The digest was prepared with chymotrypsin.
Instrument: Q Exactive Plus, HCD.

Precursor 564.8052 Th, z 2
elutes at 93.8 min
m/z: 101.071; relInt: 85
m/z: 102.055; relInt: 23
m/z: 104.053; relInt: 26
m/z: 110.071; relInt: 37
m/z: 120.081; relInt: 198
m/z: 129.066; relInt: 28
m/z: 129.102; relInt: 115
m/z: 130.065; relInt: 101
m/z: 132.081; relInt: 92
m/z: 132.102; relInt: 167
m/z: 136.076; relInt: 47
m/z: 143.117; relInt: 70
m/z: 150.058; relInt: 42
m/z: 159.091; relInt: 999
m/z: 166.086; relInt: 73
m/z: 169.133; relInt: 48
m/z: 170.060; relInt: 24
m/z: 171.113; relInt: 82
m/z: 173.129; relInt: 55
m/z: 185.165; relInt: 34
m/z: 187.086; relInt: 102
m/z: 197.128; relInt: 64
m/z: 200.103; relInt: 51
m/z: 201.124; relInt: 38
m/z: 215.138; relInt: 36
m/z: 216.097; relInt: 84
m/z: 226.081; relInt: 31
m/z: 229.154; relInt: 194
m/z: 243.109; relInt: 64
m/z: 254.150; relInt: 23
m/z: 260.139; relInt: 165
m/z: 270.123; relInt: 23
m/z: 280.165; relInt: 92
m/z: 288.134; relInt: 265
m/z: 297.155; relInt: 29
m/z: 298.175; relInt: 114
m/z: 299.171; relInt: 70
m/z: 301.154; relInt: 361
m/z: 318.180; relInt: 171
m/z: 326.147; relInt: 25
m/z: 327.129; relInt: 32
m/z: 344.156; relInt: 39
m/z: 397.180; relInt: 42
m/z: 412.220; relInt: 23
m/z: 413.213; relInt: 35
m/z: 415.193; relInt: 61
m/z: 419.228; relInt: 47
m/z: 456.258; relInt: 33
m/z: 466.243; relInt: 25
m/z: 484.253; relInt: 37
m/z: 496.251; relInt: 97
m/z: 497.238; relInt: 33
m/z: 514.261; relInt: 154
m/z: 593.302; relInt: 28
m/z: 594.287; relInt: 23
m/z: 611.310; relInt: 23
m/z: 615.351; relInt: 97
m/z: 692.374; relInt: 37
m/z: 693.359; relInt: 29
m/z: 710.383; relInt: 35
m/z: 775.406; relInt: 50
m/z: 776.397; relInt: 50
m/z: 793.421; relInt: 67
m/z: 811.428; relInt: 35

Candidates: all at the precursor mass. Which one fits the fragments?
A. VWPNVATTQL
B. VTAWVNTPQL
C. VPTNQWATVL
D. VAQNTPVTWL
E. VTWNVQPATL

The answer is D, VAQNTPVTWL.

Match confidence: confident
Fragment matches: W immonium (159.091) | internal TW (288.134) | y2 (318.180) | y1 (132.102) | internal TW-CO (260.139) | b5 (514.261) | internal TPV (298.175) | y5 (615.351) | b5-H2O (496.251) | internal TPV-H2O (280.165) | Q immonium (101.071) | internal NT (216.097) | b2 (171.113) | a2 (143.117) | b3 (299.171) | b8-H2O (793.421) | internal PV (197.128) | internal QN (243.109) | internal AQNT (415.193) | internal VT-CO (173.129) | internal AQ (200.103) | internal PV-CO (169.133) | y3 (419.228) | internal QNT (344.156) | internal VT (201.124) | internal PVTW (484.253) | b7-H2O (692.374) | b8 (811.428) | b4 (413.213) | b7 (710.383) | b5-NH3 (497.238) | b7-NH3 (693.359) | b6-H2O (593.302) | internal QNT-H2O (326.147) | b6 (611.310) | b6-NH3 (594.287) | internal NTPV (412.220) | internal TW-H2O (270.123)